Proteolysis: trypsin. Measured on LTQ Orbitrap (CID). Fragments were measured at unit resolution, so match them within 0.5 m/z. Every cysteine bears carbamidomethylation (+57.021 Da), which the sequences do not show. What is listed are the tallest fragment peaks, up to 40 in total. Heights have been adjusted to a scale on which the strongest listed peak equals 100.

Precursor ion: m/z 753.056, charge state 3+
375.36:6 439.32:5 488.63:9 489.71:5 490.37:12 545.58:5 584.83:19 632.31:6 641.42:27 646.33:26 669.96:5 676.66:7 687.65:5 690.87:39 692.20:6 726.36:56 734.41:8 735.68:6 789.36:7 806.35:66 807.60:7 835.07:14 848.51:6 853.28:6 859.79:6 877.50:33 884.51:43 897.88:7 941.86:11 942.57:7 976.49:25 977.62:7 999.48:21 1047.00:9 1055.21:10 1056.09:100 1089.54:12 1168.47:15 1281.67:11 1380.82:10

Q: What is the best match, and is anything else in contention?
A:
* AEDFVTALHALIVACGVDDLK (confidence 99%)

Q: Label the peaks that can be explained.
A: 375.36 y3; 439.32 y8++; 488.63 y9++; 490.37 y4; 545.58 y10++; 584.83 b11++; 632.31 b12-H2O++; 641.42 b12++; 646.33 y6; 690.87 b13++; 726.36 b14++; 734.41 b7; 806.35 y7; 835.07 b16++; 848.51 y16++; 877.50 y8; 884.51 b17++; 897.88 y17++; 941.86 b18++; 976.49 y9; 977.62 y9 isotope; 999.48 b19++; 1047.00 b20-H2O++; 1056.09 b20++; 1089.54 y10; 1168.47 b11; 1281.67 b12; 1380.82 b13

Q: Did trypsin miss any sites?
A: Count: 0.

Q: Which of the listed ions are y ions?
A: y3, y4, y6, y7, y8, y9, y10, y16 and y17.

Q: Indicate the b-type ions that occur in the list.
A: b7, b11, b12, b13, b14, b16, b17, b18, b19 and b20.

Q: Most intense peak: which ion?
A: Peak m/z 1056.09 -> b20++: the first 20 residues (AEDFVTALHALIVACGVDDL), charge 2+.